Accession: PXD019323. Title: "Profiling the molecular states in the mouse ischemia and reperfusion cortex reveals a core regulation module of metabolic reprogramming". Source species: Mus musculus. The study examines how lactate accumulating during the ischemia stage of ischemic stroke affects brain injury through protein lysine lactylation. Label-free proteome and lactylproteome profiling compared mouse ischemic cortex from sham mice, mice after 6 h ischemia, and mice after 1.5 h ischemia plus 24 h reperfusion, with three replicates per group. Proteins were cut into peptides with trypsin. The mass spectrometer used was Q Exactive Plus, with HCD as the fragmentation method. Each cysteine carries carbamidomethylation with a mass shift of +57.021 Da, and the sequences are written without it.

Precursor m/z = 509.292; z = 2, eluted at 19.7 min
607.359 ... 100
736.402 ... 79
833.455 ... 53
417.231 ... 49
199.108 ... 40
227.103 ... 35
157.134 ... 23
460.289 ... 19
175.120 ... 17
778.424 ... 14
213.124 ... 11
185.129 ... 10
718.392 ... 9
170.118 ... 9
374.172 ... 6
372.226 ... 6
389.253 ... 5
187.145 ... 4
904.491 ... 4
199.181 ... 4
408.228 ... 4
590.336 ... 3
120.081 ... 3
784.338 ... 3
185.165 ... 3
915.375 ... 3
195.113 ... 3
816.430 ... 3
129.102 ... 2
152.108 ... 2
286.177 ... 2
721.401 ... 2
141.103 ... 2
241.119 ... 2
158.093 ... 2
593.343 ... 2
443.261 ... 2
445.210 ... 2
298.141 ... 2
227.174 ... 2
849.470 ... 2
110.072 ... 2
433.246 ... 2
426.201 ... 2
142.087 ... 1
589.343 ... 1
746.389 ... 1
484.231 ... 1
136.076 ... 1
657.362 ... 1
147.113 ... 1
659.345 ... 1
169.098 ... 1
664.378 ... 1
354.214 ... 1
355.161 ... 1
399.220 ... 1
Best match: LAPEFAK[hydroxyisobutyryl]R
Assignment confidence: 0.90
Molecular formula: C47H76N12O13
Calculated mass: 1016.5655 Da
Bond coverage: 7 of 7
Peak identities: 607.36: y4, 736.40: y5, 833.46: y6, 417.23: y6++, 199.11: PE-CO internal, 227.10: PE internal, 157.13: a2, 460.29: y3, 175.12: y1, 185.13: b2, 718.39: y5-H2O, 374.17: PEF internal, 372.23: y2-NH3, 389.25: y2, 904.49: y7, 408.23: y6-H2O++, 590.34: y4-NH3, 120.08: F immonium, 816.43: y6-NH3, 286.18: AK[hydroxyisobutyryl] internal, 141.10: AP-CO internal, 158.09: y1-NH3, 443.26: y3-NH3, 445.21: APEF internal, 298.14: APE internal, 433.25: FAK[hydroxyisobutyryl] internal, 589.34: y4-H2O, 659.35: PEFAK[hydroxyisobutyryl] internal, 169.10: AP internal